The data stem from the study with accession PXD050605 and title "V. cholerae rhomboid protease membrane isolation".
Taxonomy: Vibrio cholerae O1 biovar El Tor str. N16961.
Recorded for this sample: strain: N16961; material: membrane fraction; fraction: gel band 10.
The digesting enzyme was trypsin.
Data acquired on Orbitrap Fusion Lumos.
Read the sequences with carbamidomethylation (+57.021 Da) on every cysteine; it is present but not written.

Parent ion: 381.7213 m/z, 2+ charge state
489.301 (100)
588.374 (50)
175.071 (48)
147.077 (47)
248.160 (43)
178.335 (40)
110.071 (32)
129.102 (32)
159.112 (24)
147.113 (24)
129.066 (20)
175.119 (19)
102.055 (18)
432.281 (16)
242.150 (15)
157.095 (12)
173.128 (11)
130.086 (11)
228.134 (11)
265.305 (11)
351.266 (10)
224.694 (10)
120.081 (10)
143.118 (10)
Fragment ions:
y1 147.113
y2 248.160
y4 432.281
y5 489.301
y6 588.374
b2 175.071
y1-H2O 129.102
y1-NH3 130.086
a2 147.077
internal GA 129.066
internal VGA 228.134
internal GAL 242.150
Leading candidate: SSVGALTK
Posterior probability: 0.99
Precursor mass error: -0.4 ppm; Share of listed intensity explained: 67%; Bond coverage: 5 of 7; Protein's organism: Vibrio cholerae; Measured neutral mass: 761.428 Da; Stretches of unproven order: A5-L6